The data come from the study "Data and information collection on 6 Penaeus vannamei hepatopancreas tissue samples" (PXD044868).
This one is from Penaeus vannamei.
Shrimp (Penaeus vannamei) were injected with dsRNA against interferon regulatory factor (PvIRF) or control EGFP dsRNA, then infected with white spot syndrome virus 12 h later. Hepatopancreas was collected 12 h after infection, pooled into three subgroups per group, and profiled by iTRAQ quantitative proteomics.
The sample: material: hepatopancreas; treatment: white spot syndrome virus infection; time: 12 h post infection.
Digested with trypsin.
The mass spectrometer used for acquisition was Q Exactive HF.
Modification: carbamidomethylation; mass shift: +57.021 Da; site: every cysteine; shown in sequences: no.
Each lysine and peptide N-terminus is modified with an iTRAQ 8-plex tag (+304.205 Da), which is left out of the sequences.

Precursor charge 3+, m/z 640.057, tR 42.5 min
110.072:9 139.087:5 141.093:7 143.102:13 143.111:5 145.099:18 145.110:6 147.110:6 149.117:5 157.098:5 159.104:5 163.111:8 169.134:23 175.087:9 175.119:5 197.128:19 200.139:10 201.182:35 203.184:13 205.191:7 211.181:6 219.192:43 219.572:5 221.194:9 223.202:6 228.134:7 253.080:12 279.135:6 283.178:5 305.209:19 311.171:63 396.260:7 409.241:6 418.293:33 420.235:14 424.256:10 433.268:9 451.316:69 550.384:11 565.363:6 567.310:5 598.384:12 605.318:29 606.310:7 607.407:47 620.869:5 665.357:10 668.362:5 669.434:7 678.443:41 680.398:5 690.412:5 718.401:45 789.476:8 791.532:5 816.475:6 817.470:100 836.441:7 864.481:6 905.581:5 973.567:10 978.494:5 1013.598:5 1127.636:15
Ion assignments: 157.098 [GV internal]; 169.134 [VP-CO internal]; 197.128 [VP internal]; 200.139 [NI-CO internal]; 228.134 [NI internal]; 305.209 [cleaved tag]; 311.171 [PVN internal]; 424.256 [PVNI internal]; 433.268 [b1]; 451.316 [y1]; 550.384 [y2]; 605.318 [b3]; 607.407 [y3]; 678.443 [y4]; 718.401 [b4]; 789.476 [a5]; 791.532 [y5]; 817.470 [b5]; 905.581 [y6]; 1013.598 [b7]; 1127.636 [b8]
ID: QGDLVPVNIAGVK
Estimated probability: 0.99
Mods: only the fixed ones | Chemical formula: C72[13C]14H148N22[15N]2O24 | Matched intensity: 57% | Cleavages seen: 10 of 12 | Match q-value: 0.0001 | Observed mass: 1917.149 Da